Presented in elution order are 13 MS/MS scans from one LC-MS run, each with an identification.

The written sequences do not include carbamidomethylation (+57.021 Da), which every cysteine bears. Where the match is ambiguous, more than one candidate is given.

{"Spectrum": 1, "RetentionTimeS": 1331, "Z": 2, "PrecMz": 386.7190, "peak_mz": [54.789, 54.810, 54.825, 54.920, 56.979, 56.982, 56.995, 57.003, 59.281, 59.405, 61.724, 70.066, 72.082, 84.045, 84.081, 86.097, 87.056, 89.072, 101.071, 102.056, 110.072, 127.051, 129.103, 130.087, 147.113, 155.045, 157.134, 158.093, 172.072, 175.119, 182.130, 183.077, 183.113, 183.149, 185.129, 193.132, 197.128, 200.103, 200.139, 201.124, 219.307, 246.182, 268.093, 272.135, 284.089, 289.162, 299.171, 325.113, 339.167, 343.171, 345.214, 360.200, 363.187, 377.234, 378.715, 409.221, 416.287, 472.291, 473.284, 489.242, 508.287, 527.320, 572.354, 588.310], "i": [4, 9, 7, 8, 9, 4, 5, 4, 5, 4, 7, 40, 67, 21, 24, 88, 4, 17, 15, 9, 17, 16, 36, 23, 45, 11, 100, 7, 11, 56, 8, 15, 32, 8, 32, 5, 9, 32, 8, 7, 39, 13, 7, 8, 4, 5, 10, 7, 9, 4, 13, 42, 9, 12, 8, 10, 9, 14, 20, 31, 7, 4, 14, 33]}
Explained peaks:
ion	m/z
y1	175.119
y2	289.162
y3	360.200
y4	489.242
y5	588.310
b2	185.129
y1-NH3	158.093
y2-NH3	272.135
y3-NH3	343.171
a2	157.134
V immonium	72.082
E-H2O immonium	84.045
L/I immonium	86.097
N immonium	87.056
E immonium	102.056
ID: AIVEANR
Probability correct: 98%
Explained intensity: 43%
Stretches of unproven order: A1-I2

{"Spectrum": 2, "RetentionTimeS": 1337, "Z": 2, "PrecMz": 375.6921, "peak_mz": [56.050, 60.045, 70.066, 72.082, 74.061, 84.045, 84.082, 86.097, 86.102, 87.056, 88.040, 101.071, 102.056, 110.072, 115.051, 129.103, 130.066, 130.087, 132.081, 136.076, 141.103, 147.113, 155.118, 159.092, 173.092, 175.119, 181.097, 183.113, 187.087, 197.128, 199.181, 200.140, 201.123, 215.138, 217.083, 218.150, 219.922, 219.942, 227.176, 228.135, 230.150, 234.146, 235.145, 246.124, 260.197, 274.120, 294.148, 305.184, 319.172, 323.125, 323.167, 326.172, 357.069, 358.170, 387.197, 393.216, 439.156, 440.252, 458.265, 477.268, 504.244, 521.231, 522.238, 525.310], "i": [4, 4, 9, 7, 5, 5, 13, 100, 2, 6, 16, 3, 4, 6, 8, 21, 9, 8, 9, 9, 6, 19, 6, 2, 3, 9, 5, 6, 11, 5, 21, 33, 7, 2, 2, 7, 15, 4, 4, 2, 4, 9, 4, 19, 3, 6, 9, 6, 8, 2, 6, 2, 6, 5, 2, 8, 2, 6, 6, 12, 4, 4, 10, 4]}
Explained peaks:
ion	m/z
y1	147.113
y2	234.146
y3	305.184
y5	477.268
b2	274.120
y1-H2O	129.103
y1-NH3	130.087
a1	60.045
a2	246.124
T immonium	74.061
K-NH3 immonium	84.082
W immonium	159.092
ID: SWTAASK
Probability correct: 95%
Explained intensity: 22%
Stretches of unproven order: S1-W2, T3-A4

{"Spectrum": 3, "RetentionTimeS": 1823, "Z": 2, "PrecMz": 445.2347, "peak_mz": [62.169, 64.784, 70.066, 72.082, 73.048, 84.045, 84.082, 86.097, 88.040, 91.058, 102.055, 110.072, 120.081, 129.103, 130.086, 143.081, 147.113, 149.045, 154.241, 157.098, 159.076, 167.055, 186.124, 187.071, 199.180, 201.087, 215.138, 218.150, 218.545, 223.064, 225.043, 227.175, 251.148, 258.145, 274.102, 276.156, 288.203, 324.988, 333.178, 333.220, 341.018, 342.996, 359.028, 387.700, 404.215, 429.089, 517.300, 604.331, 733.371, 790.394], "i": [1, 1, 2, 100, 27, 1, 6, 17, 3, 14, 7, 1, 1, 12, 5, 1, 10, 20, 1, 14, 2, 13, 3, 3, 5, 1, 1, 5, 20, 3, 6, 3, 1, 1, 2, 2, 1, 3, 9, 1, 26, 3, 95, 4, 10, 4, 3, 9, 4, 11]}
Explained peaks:
ion	m/z
y1	147.113
y2	276.156
y3	333.178
y4	404.215
y5	517.300
y6	604.331
y7	733.371
y8	790.394
b2	157.098
y1-NH3	130.086
a2	129.103
a3	258.145
int(GE-CO)	159.076
int(GE)	187.071
int(GES)	274.102
V immonium	72.082
E-H2O immonium	84.045
K-NH3 immonium	84.082
L/I immonium	86.097
E immonium	102.055
ID: VGESLAGEK
Probability correct: 99%
Explained intensity: 46%
Stretches of unproven order: none

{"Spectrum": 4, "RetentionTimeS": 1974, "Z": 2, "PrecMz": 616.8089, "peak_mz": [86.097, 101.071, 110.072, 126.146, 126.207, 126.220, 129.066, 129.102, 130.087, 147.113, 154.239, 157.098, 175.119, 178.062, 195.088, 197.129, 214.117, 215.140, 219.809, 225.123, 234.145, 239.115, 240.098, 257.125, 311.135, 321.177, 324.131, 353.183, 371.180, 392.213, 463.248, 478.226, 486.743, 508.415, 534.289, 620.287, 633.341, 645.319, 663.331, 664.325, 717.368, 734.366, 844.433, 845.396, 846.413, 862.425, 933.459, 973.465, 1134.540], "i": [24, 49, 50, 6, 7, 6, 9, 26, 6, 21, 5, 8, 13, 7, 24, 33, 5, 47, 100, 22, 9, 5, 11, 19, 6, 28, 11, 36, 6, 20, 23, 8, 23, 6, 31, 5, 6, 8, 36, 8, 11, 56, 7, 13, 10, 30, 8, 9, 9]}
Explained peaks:
ion	m/z
y1	147.113
y2	234.145
y3	321.177
y4	392.213
y5	463.248
y6	534.289
y7	663.331
y8	734.366
y9	862.425
y1-H2O	129.102
y1-NH3	130.087
y7-H2O	645.319
y9-NH3	845.396
y10-NH3	973.465
y10-H2O^2+	486.743
b2-H2O	225.123
b3-H2O	353.183
a2	215.140
int(AAA)	214.117
int(QQ)	257.125
L/I immonium	86.097
Q immonium	101.071
ID: ELQQAEAAASSK
Probability correct: 99%
Explained intensity: 58%
Stretches of unproven order: E1-Q3

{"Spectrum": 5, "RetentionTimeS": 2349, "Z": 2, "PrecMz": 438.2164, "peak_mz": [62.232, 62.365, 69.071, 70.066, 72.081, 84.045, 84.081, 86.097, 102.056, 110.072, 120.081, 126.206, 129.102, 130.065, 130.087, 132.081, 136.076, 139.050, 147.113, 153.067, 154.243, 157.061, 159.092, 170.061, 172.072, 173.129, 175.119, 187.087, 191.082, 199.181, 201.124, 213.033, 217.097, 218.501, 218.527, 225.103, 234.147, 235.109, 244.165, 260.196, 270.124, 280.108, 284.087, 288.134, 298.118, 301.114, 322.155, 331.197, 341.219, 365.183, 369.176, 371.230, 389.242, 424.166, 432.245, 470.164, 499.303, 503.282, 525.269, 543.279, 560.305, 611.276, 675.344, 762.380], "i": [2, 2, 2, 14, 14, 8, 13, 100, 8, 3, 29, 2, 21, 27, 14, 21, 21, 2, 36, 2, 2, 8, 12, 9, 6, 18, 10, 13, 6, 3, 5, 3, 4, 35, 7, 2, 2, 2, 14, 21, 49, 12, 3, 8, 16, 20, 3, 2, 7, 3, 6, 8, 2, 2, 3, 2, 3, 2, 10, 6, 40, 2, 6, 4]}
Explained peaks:
ion	m/z
y1	147.113
y2	260.196
y3	389.242
y4	503.282
y5	560.305
y1-H2O	129.102
y1-NH3	130.087
y3-H2O	371.230
y5-NH3	543.279
y6-NH3^2+	365.183
b2-H2O	298.118
b4-NH3	470.164
a1	102.056
a2	288.134
int(GNE)	301.114
E-H2O immonium	84.045
K-NH3 immonium	84.081
L/I immonium	86.097
W immonium	159.092
ID: EWGNEIK
Probability correct: 99%
Explained intensity: 46%
Stretches of unproven order: E1-W2
Likely interfering peptide: ISGWTSPK [z=2] - b2 201.124, y2 244.165, y3 331.197, y4 432.245, y6 675.344, y7 762.380

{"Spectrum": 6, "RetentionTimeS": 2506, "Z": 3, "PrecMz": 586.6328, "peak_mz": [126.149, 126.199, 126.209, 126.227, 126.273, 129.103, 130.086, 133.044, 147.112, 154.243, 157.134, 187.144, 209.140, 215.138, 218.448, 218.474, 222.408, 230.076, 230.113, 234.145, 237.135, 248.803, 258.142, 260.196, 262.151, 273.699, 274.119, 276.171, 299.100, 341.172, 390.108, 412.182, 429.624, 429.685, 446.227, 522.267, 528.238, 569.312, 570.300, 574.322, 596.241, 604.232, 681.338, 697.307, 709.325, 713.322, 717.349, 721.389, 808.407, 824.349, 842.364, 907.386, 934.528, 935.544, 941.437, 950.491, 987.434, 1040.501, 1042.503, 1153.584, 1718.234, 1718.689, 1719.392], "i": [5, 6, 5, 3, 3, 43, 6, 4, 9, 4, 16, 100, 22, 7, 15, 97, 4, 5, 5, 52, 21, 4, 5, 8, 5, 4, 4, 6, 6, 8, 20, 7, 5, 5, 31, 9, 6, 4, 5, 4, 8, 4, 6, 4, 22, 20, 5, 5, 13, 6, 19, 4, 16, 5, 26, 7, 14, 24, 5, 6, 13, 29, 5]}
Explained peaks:
ion	m/z
y1	147.112
y2	234.145
y4	446.227
y5	574.322
y6	721.389
y8	950.491
b6	596.241
b7	709.325
b8	808.407
y1-H2O	129.103
y1-NH3	130.086
ID: GDTHNALVTQFKPDSK
Probability correct: 99%
Explained intensity: 24%
Stretches of unproven order: G1-A6, T9-Q10, P13-D14
Likely interfering peptide: TIDNCIVVEGQHDEK [z=3] - b2 215.138, y4 528.238, y6 713.322, y7 842.364, y8 941.437, y9 1040.501, y10 1153.584

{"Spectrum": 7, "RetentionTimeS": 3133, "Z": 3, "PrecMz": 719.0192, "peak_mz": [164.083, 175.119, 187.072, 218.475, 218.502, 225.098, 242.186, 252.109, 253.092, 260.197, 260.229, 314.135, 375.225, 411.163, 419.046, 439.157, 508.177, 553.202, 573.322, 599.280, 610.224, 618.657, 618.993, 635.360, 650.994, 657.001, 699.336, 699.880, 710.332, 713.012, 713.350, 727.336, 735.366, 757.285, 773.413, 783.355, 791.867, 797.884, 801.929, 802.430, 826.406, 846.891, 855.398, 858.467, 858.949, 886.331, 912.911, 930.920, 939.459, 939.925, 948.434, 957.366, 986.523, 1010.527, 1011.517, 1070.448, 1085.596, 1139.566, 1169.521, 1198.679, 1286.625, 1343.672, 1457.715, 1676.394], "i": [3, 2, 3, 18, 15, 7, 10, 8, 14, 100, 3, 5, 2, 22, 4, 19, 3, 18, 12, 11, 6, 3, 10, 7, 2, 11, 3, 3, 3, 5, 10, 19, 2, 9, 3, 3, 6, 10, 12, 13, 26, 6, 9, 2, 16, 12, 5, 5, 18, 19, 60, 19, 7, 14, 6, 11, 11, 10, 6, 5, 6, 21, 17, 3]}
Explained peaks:
ion	m/z
y2	260.197
y3	375.225
y5	573.322
y7	858.467
y8	986.523
y9	1085.596
y10	1198.679
y11^2+	635.360
y12^2+	699.880
y13^2+	773.413
y14^2+	801.929
y15^2+	858.949
y16^3+	618.657
y17^3+	657.001
b2	187.072
b4	439.157
b5	553.202
b6	610.224
b7	757.285
b8	886.331
b9	957.366
b10	1070.448
b11	1169.521
b13^2+	727.336
b14^2+	791.867
b17^2+	948.434
y2-H2O	242.186
b14-NH3^2+	783.355
b17-NH3^2+	939.925
a4	411.163
p-H2O^3+	713.012
p-NH3^3+	713.350
int(DH-CO)	225.098
int(HN)	252.109
int(DH)	253.092
int(PTD)	314.135
y14^2+ M+1	802.430
ID: ADDHNGFEAIVQREPTDIK
Probability correct: 99%
Explained intensity: 68%
Stretches of unproven order: A1-D2, P15-T16, I18-K19

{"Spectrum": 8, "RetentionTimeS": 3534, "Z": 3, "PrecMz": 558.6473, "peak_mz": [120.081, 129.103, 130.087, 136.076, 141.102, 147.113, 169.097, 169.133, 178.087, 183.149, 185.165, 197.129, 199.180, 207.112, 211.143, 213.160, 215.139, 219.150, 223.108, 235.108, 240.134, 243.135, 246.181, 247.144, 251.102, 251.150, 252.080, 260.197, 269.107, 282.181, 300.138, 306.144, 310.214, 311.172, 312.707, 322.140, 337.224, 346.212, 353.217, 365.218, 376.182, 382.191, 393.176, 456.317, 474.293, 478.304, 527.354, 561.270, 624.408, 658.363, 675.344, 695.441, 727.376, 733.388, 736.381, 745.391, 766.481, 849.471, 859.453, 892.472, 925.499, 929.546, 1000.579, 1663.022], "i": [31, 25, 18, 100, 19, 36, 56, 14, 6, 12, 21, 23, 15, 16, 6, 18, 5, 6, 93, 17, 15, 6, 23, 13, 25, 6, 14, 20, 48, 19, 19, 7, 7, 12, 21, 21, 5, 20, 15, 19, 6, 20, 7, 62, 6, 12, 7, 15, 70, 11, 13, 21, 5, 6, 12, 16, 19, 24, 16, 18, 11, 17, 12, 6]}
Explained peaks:
ion	m/z
y1	147.113
y2	260.197
y4	456.317
y5	527.354
y6	624.408
y6^2+	312.707
y7	695.441
y8	766.481
y9	929.546
y10	1000.579
b2	251.102
b3	322.140
b4	393.176
b6	561.270
b8	745.391
y1-H2O	129.103
y1-NH3	130.087
b8-H2O	727.376
a2	223.108
int(AP-CO)	141.102
int(AP)	169.097
int(PV-CO)	169.133
int(VI-CO)	185.165
int(PV)	197.129
int(YA-CO)	207.112
int(VI)	213.160
int(YA)	235.108
int(AAP)	240.134
int(PAI)	282.181
int(YAA)	306.144
int(PVI)	310.214
int(AAPA)	311.172
int(APAI)	353.217
int(PAPV)	365.218
int(PAPVI)	478.304
Y immonium	136.076
ID: SYAAPAIAYAAPAPVIK
Probability correct: 99%
Explained intensity: 70%
Stretches of unproven order: S1-Y2, P5-A6, P14-V15

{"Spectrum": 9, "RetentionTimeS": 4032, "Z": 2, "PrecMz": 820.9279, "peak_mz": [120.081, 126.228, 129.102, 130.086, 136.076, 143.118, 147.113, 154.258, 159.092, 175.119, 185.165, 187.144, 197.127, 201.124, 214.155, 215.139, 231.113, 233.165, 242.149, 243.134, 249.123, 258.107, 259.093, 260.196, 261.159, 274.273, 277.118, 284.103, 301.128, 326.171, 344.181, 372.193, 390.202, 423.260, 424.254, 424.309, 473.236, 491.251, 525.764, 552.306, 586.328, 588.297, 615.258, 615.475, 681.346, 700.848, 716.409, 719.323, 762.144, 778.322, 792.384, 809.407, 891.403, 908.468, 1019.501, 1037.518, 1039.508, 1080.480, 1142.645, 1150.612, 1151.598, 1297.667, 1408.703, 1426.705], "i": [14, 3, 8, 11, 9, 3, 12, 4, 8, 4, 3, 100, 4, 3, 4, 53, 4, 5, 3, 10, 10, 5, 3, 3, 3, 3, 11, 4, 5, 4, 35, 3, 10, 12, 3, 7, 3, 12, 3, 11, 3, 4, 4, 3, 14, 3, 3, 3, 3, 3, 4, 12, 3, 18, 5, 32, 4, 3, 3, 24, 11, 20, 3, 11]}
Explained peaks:
ion	m/z
y1	147.113
y2	260.196
y3	423.260
y4	552.306
y5	681.346
y6	809.407
y7	908.468
y8	1037.518
y9	1150.612
y10	1297.667
y11	1426.705
b2	215.139
b3	344.181
b4	491.251
y1-H2O	129.102
y1-NH3	130.086
y6-NH3	792.384
y8-H2O	1019.501
y11-H2O	1408.703
b2-H2O	197.127
b3-H2O	326.171
b4-H2O	473.236
b5-H2O	586.328
a2	187.144
int(FI-CO)	233.165
int(LE)	243.134
int(EF-CO)	249.123
int(QE)	258.107
int(EE)	259.093
int(FI)	261.159
int(EF)	277.118
int(LEF-H2O)	372.193
int(LEF)	390.202
F immonium	120.081
Y immonium	136.076
ID: TLEFIEVQEEYIK
Probability correct: 99%
Explained intensity: 81%
Stretches of unproven order: T1-L2

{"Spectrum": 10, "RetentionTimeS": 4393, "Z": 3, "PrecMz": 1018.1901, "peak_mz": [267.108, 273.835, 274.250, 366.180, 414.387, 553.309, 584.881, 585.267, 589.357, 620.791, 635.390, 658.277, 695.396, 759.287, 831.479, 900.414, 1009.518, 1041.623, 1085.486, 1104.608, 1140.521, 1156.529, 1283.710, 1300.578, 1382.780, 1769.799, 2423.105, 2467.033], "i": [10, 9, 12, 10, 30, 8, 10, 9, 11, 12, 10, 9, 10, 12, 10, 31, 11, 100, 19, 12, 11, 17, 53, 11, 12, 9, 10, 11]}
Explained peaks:
ion	m/z
y5	589.357
y7	831.479
y9	1041.623
y11	1283.710
y12	1382.780
b2	267.108
b3	366.180
b5	658.277
b7	900.414
b9	1085.486
b10	1156.529
b12	1300.578
b16	1769.799
int(PILELE)	695.396
ID: EHVYEEIGQAGSQELVNQPILELESLK
Probability correct: 90%
Explained intensity: 65%
Stretches of unproven order: E1-H2, Y4-E5, E6-I7, G8-Q9, G11-S12, Q13-L15, N17-Q18, P19-I20, L21-E22, L23-K27

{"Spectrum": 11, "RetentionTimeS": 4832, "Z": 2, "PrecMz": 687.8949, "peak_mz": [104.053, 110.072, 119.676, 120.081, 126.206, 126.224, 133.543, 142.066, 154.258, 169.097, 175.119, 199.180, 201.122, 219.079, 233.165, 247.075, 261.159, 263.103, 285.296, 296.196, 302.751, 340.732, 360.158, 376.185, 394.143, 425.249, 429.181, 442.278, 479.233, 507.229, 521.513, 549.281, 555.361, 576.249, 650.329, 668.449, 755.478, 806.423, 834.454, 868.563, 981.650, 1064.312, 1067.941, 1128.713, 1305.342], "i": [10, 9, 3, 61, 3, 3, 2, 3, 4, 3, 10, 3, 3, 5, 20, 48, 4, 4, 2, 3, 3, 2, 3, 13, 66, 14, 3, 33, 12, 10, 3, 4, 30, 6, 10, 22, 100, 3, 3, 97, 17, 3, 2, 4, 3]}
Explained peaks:
ion	m/z
y1	175.119
y4	442.278
y5	555.361
y6	668.449
y7	755.478
y8	868.563
y9	981.650
y10	1128.713
b2	247.075
b3	394.143
b4	507.229
y4-NH3	425.249
a2	219.079
a4	479.233
int(PA)	169.097
int(LS)	201.122
int(FI-CO)	233.165
int(FI)	261.159
int(DF)	263.103
int(DFI)	376.185
M immonium	104.053
F immonium	120.081
ID: MDFILSILPAVR
Probability correct: 99%
Explained intensity: 88%
Stretches of unproven order: M1-D2, P9-V11

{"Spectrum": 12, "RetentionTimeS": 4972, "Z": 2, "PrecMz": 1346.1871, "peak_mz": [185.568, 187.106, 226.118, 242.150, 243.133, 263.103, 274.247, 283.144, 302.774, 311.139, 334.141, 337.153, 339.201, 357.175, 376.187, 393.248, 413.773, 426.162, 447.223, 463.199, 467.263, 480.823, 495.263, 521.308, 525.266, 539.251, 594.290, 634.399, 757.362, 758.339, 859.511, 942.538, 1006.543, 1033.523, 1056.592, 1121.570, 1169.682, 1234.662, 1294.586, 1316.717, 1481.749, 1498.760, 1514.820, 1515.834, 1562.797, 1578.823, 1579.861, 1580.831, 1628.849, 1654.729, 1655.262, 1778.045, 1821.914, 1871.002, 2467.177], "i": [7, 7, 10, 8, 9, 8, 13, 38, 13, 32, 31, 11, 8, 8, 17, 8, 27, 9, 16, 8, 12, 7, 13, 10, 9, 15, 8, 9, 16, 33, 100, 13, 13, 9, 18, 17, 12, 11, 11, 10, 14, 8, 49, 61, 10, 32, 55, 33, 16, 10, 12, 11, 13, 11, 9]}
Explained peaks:
ion	m/z
y3	393.248
y4	521.308
y5	634.399
y7	859.511
y8	1006.543
y13	1578.823
y15	1821.914
b2	311.139
b4	539.251
b6	757.362
y8-CH4SO	942.538
y9-CH4SO	1056.592
y16-CH4SO	1871.002
b11-NH3	1294.586
a2	283.144
int(DFA)	334.141
int(PQL)	339.201
int(LEN)	357.175
int(FID)	376.187
int(IDFA)	447.223
int(PQLQ)	467.263
ID: YFIDFALENPTFLNM(+15.99)PQLQFVK
Probability correct: 90%
Explained intensity: 44%
Stretches of unproven order: Y1-F2, I3-D4, F5-A6, E8-N9, P10-N14, P16-Q17, F20-K22

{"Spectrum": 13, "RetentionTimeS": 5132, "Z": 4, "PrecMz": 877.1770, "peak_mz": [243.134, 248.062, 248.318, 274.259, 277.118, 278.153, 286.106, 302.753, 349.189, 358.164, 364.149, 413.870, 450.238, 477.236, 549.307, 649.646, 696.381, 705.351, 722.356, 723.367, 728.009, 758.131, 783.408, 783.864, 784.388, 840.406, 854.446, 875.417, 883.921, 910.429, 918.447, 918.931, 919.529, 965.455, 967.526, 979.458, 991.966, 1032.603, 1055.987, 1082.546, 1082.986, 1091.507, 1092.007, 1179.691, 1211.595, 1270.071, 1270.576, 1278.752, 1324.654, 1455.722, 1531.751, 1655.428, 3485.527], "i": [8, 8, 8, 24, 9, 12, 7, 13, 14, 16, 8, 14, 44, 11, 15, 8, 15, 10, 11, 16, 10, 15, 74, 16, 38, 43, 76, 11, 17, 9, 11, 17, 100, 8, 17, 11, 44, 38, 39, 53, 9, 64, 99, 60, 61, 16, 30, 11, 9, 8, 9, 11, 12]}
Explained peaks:
ion	m/z
y2	278.153
y3	349.189
y4	450.238
y5	549.307
y6	696.381
y7	783.408
y8	854.446
y9	967.526
y10	1082.546
y11	1211.595
b7	722.356
b9	910.429
b14^2+	783.864
b15^2+	840.406
b16^2+	883.921
b18^2+	991.966
b19^2+	1055.987
b20^2+	1091.507
b20^3+	728.009
b23^2+	1270.071
b16-NH3^2+	875.417
b17-NH3^2+	918.931
b20-NH3^2+	1082.986
int(LE)	243.134
int(LED)	358.164
b20^2+ M+1	1092.007
b23^2+ M+1	1270.576
ID: SHPTADLSTENLHYLSSEQALEDLASFVTAMK
Probability correct: 99%
Explained intensity: 64%
Stretches of unproven order: S1-L7, S8-T9, E10-Y14, S17-E18, M31-K32
Likely interfering peptide: ISFEVFLPIYQAISK [z=2] - b4 477.236, b6 723.367, y8 919.529, y9 1032.603, y11 1278.752

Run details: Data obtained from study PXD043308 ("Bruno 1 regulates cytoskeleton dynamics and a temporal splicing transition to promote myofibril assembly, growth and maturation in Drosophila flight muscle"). Taxon: Drosophila melanogaster. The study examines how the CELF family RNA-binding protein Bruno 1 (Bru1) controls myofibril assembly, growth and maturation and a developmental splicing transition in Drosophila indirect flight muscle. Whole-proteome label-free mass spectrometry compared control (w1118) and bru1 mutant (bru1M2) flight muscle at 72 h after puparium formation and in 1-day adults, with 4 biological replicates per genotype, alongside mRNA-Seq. Peptides were generated by digestion with trypsin. Run on Q Exactive HF, fragmented with HCD.